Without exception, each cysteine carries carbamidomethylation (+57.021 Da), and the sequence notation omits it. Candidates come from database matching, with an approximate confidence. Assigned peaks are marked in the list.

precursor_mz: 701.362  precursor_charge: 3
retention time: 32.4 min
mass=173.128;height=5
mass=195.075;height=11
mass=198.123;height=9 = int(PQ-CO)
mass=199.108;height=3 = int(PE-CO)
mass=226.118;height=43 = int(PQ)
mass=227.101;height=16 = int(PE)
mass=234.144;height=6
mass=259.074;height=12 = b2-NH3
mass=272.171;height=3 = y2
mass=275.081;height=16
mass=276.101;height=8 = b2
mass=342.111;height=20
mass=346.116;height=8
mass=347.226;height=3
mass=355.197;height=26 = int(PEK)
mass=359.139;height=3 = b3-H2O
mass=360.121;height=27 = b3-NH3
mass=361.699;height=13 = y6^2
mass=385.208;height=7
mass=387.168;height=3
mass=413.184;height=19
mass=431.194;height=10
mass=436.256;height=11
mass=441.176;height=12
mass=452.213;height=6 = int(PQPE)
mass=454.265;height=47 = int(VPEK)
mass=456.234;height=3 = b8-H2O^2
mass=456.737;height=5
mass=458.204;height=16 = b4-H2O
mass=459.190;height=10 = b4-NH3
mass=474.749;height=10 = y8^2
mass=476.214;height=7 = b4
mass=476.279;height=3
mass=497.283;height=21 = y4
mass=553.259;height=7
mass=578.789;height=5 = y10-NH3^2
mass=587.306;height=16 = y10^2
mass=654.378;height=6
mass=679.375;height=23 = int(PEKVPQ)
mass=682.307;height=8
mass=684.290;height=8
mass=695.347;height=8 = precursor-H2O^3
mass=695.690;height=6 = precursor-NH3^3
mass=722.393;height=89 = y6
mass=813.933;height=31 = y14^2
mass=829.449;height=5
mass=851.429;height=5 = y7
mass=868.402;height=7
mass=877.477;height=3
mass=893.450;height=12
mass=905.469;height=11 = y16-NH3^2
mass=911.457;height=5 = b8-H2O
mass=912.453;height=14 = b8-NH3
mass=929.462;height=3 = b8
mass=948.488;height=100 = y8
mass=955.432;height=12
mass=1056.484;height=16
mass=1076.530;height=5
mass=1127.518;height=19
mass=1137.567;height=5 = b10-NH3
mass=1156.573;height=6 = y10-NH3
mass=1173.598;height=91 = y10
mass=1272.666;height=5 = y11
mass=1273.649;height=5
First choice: QM(ox)TVPEKVPQPEPQPQPR - confident, 99%
Monoisotopic mass: 2101.0626 Da; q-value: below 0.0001; Protein match: Uncharacterized protein (A0A7M7GCM7); Protein's organism: Nasonia vitripennis; Precursor neutral mass: 2101.064 Da; Residues the ladder does not order: Q1-M2, T3-V4, P5-K7, P9-Q10, P13-Q14, P15-Q16, P17-R18

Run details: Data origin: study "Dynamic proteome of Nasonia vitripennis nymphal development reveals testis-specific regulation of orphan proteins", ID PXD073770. The biological material was derived from Nasonia vitripennis. The sample was digested using trypsin. Measurements were performed with Q Exactive HF as the instrument.